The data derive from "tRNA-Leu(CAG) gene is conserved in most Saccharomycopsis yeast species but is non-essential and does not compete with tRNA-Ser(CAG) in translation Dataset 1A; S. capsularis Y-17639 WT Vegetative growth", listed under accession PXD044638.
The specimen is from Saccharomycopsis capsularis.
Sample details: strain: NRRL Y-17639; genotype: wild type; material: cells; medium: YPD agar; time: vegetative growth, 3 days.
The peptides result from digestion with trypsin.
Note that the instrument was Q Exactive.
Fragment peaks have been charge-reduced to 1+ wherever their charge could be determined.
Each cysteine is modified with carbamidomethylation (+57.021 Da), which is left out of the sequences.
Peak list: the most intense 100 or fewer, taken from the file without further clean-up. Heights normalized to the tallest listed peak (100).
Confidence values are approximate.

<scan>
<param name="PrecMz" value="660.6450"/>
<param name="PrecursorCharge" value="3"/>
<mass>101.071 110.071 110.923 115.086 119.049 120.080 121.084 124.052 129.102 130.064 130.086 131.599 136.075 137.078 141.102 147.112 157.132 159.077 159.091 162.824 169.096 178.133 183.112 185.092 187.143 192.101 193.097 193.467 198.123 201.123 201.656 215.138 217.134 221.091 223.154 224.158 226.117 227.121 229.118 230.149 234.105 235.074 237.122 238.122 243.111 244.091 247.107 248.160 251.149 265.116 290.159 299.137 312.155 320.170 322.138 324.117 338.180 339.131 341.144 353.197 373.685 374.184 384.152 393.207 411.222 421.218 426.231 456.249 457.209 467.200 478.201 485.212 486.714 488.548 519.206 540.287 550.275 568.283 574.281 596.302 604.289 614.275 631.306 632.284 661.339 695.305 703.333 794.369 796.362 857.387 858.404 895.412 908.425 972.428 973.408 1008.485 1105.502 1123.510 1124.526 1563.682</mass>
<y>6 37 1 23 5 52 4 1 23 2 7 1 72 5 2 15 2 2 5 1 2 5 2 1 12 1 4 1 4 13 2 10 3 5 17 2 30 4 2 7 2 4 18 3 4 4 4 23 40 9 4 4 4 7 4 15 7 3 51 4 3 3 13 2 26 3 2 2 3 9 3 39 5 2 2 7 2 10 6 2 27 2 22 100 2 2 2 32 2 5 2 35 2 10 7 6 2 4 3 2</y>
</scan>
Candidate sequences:
#1 HLSM[Oxidation]FPQDLTYGYYTK (very high)
Modified residues: oxidation on M4; Formula: C92H130N20O27S; Monoisotopic mass: 1978.9135 Da; Mass error: -0.2 ppm; Observed mass: 1978.913 Da; Order not shown by the fragments: H1-L2, P6-Q7
Fragment matches: 101.07 Imm-Q | 110.07 Imm-H | 120.08 Imm-F | 121.08 Imm-F isotope | 129.10 y1-H2O | 130.09 y1-NH3 | 136.08 Imm-Y | 137.08 Imm-Y isotope | 147.11 y1 | 183.11 int. LS-H2O | 187.14 int. LT-CO | 193.10 int. YG-CO | 198.12 int. PQ-CO | 201.12 int. LS | 215.14 int. LT | 221.09 int. YG | 223.15 a2 | 224.16 a2 isotope | 226.12 int. PQ | 227.12 int. PQ isotope | 229.12 int. DL | 230.15 y2-H2O | 234.11 b4-H2O++ | 235.07 int. SM[Oxidation] | 237.12 int. TY-CO | 243.11 b4++ | 244.09 int. QD | 247.11 int. TY-H2O | 248.16 y2 | 251.15 b2 | 265.12 int. TY | 320.17 b3-H2O | 322.14 int. TYG | 338.18 b3 | 341.14 int. PQD | 384.15 int. YGY | 393.21 y3-H2O | 411.22 y3 | 421.22 b4-CH4SO | 467.20 b4-H2O | 478.20 b8-NH3++ | 485.21 b4 | 486.71 b8++ | 568.28 b5-CH4SO | 574.28 y4 | 604.29 a5 | 614.28 b5-H2O | 631.31 y5 | 632.28 b5 | 695.31 b12-NH3++ | 794.37 y6 | 857.39 b7 | 895.41 y7 | 908.43 b8-CH4SO | 972.43 b8 | 1008.49 y8 | 1105.50 y9-H2O | 1123.51 y9